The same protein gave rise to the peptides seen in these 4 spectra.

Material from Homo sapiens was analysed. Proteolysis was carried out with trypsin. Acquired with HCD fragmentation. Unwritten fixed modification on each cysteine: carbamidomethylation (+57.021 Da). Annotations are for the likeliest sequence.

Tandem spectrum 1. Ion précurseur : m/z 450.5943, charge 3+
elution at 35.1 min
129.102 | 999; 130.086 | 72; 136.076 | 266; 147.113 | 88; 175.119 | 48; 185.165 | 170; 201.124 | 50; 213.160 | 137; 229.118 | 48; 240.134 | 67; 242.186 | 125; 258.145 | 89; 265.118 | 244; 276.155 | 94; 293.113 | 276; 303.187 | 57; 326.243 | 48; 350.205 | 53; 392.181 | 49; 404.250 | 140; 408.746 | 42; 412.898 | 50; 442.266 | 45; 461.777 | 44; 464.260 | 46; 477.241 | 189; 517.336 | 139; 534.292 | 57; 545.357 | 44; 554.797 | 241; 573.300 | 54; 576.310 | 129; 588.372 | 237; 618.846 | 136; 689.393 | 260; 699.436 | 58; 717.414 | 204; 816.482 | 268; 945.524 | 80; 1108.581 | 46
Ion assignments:
  147.113 y1 +K
  276.155 y2 +E
  404.250 y3 +K
  517.336 y4 +L
  588.372 y5 +A
  717.414 y6 +E
  816.482 y7 +V
  408.746 y7^2
  945.524 y8 +E
  1108.581 y9 +Y
  554.797 y9^2
  618.846 y10^2 +K
  412.898 y10^3
  242.186 b2 +LK
  534.292 b4 +YE
  129.102 y1-18
  130.086 y1-17
  258.145 y2-18
  350.205 y6-18^2
  464.260 y8-18^2
  201.124 int. EV-28
  229.118 int. EV
  265.118 int. YE-28
  293.113 int. YE
  392.181 int. YEV
  442.266 int. EALK
  136.076 imm Y
Call: LKYEVEALKEK - 0.99

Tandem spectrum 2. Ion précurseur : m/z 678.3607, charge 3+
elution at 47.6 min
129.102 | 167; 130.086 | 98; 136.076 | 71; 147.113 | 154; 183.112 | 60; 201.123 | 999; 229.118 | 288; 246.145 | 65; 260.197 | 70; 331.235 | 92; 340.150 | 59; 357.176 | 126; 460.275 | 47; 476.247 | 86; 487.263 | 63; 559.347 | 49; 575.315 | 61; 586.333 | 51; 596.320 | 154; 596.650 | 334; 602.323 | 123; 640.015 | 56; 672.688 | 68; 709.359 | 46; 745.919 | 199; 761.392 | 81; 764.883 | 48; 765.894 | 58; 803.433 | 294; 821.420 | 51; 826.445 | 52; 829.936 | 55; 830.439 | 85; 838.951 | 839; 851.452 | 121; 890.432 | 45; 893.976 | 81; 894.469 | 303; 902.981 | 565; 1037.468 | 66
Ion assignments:
  147.113 y1 +K
  260.197 y2 +L
  331.235 y3 +A
  460.275 y4 +E
  559.347 y5 +V
  851.452 y7 +YE
  745.919 y12^2
  803.433 y13^2 +D
  838.951 y14^2 +A
  902.981 y15^2 +Q
  602.323 y15^3
  640.015 y16^3 +L
  229.118 b2 +DL
  357.176 b3 +Q
  129.102 y1-18
  130.086 y1-17
  830.439 y14-17^2
  893.976 y15-18^2
  894.469 y15-17^2
  340.150 b3-17
  201.123 a2
  672.688 precursor-17^3
  136.076 imm Y
Call: DLQADNQRLKYEVEALK - 0.99

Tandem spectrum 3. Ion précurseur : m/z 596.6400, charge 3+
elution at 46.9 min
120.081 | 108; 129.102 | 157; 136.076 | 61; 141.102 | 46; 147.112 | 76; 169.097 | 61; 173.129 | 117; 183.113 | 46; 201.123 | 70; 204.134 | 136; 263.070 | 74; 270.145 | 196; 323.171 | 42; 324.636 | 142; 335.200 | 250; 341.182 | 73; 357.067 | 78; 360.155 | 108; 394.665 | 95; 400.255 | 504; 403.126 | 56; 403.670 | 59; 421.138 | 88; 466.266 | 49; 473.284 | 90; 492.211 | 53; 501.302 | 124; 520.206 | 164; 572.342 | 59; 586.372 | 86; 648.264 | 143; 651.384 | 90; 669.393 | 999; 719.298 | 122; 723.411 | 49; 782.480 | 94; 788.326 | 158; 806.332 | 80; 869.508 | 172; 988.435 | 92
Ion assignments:
  147.112 y1 +K
  204.134 y2 +G
  400.255 y4 +PV
  501.302 y5 +T
  572.342 y6 +A
  669.393 y7 +P
  335.200 y7^2
  782.480 y8 +L
  869.508 y9 +S
  263.070 b2 +M[Oxidation]D
  421.138 b4 +SA
  520.206 b5 +V
  648.264 b6 +Q
  719.298 b7 +A
  806.332 b8 +S
  129.102 y1-18
  651.384 y7-18
  403.126 b4-18
  788.326 b8-18
  988.435 b10-18
  492.211 a5
  141.102 int. PA-28
  169.097 int. PA
  173.129 int. SL-28
  183.113 int. SL-18
  201.123 int. SL
  270.145 int. PAT
  466.266 int. PATPV
Call: M[Oxidation]DSAVQASLSLPATPVGK - 0.90

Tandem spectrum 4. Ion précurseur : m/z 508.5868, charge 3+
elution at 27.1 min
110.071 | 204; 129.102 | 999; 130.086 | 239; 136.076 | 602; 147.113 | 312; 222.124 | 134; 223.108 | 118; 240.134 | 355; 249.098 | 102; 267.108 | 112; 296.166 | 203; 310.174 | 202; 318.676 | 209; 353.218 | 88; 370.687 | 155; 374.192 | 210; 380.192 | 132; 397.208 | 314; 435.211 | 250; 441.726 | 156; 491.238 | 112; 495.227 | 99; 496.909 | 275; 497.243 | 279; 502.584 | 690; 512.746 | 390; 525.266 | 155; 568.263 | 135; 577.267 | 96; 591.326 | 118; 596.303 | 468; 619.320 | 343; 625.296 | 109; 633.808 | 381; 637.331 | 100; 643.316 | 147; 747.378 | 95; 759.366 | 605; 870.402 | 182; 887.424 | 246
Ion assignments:
  147.113 y1 +K
  310.174 y2 +Y
  397.208 y3 +S
  525.266 y4 +Q
  596.303 y5 +A
  759.366 y6 +Y
  887.424 y7 +Q
  512.746 y8^2 +H
  577.267 y9^2 +E
  633.808 y10^2 +L
  637.331 b5
  129.102 y1-18
  130.086 y1-17
  870.402 y7-17
  435.211 y7-18^2
  568.263 y9-18^2
  625.296 y10-17^2
  240.134 b2-18
  353.218 b3-18
  619.320 b5-18
  747.378 b6-18
  374.192 b6-18^2
  491.238 b8-18^2
  502.584 precursor-18^3
  249.098 int. EH-18
  267.108 int. EH
  380.192 int. LEH
  110.071 imm H
  136.076 imm Y
Call: EKLEHQYAQSYK - 0.99

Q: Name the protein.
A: Nuclear distribution protein nudE-like 1 (NDEL1, Q9GZM8).

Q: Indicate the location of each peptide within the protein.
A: DLQADNQRLKYEVEALK (64-80), LKYEVEALKEK (72-82), EKLEHQYAQSYK (81-92), MDSAVQASLSLPATPVGK (206-223).

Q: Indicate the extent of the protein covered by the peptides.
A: 14%, that is 47 of 345 residues.